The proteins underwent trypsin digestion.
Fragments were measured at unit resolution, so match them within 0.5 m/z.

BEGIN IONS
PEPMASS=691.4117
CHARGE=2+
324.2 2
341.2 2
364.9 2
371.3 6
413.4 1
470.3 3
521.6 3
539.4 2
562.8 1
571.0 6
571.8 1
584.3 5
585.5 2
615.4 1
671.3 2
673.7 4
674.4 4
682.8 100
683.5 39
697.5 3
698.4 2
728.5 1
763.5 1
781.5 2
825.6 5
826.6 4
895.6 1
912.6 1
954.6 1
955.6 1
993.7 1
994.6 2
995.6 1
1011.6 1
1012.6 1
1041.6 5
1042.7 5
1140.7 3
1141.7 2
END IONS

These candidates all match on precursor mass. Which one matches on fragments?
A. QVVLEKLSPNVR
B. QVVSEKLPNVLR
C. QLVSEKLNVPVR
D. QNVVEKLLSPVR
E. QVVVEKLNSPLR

Chosen: C (QLVSEKLNVPVR).

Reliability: very strong, 99%
Fragment ions: y3 at 371.3 | y4 at 470.3 | y9^2 at 521.6 | y10^2 at 571.0 | y5 at 584.3 | prec-H2O^2 at 682.8 | y6 at 697.5 | y6+i at 698.4 | b7-NH3 at 781.5 | y7 at 825.6 | y7+i at 826.6 | b8 at 912.6 | y9 at 1041.6 | y10 at 1140.7 | y10+i at 1141.7